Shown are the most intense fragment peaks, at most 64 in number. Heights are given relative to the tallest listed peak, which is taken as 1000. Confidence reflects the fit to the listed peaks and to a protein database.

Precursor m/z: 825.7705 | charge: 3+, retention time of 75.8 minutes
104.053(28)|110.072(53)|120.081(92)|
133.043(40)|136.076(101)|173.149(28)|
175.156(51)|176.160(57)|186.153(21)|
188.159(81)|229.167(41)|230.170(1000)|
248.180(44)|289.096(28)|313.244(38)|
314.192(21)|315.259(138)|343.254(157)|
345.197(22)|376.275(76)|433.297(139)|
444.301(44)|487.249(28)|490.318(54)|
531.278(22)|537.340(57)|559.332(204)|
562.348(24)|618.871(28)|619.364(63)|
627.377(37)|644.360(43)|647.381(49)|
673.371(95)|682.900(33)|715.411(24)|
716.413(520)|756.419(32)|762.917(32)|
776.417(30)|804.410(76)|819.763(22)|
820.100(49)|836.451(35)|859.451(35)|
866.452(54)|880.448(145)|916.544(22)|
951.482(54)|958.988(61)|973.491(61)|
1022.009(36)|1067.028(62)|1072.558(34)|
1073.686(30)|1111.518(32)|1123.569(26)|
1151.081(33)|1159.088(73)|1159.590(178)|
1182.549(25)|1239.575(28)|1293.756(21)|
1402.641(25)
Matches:
- (+229.16)-ITDNMFC(+57.02)AGYK(+229.16)PGEGK(+229.16) [near certain, 99%]
Mods: a TMT 6/10/11-plex tag on the N-terminus, carbamidomethylation on C7, a TMT 6/10/11-plex tag on K11 and a TMT 6/10/11-plex tag on K16
Error: -0.4 ppm
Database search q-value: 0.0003
Protein: Prothrombin (F2, P00735)
Location: 547-562
Taxon: Bos taurus
Neutral mass: 2474.290 Da
Residues whose order the peaks leave open: G13-E14
Fragment matches: immonium M 104.053, immonium F 120.081, immonium C(cam) 133.043, immonium Y 136.076, cleaved tag 230.170, int(C(+57.02)AG) 289.096, a1+ 315.259, b1+ 343.254, y1+ 376.275, y2+ 433.297, b2+ 444.301, y6++ 537.340, b3+ 559.332, y7++ 618.871, y4+ 619.364, y8++ 647.381, b4+ 673.371, y9++ 682.900, y5+ 716.413, y10++ 762.917, a5+ 776.417, b5+ 804.410, prec-H2O+++ 819.763, prec-NH3+++ 820.100, y11++ 836.451, b11++ 880.448, b6+ 951.482, y13++ 958.988, b14++ 1022.009, y15++ 1067.028, b7+ 1111.518, b8+ 1182.549, b9+ 1239.575, y8+ 1293.756, b10+ 1402.641

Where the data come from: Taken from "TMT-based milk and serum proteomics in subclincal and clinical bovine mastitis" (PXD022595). The sample derives from Bos taurus. Sample details: material: serum. Digestion protease: trypsin. The mass spectrometer used for acquisition was Q Exactive.